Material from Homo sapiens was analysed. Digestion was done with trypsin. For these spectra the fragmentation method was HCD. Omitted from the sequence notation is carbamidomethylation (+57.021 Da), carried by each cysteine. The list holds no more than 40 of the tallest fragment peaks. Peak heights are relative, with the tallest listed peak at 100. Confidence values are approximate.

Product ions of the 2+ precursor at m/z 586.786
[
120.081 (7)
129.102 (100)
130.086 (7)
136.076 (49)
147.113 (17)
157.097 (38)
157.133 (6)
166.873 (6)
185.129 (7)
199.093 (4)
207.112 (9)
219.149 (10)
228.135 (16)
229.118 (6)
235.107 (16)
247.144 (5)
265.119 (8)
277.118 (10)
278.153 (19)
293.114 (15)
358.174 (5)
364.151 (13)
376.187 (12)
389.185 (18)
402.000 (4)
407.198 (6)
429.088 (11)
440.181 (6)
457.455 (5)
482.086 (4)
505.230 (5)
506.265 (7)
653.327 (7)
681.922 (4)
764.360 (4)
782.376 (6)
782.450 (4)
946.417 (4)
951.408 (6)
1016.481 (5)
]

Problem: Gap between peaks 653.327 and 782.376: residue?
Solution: With a residue mass of 129.043, glutamate (E) matches the gap of 129.049.

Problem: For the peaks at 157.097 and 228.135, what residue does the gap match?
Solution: The gap amounts to 71.038; the matching residue is alanine (A) at residue mass 71.037.

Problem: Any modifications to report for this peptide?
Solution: Yes, carbamylation on the N-terminus.

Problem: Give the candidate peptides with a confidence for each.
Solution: [Carbamyl]-IAYEFVEMK 99%

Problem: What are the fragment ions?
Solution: 120.081: immonium F, 129.102: a1+, 130.086: y1-NH3+, 136.076: immonium Y, 147.113: y1+, 157.097: b1+, 207.112: int. AY-CO, 219.149: int. FV-CO, 228.135: b2+, 229.118: int. VE, 235.107: int. AY, 247.144: int. FV, 265.119: int. YE-CO, 277.118: int. EF, 278.153: y2+, 293.114: int. YE, 358.174: int. EFV-H2O, 364.151: int. AYE, 376.187: int. EFV, 389.185: y3-H2O+, 407.198: y3+, 440.181: int. YEF, 505.230: int. EFVE, 506.265: y4+, 653.327: y5+, 764.360: y6-H2O+, 782.376: y6+, 1016.481: y8+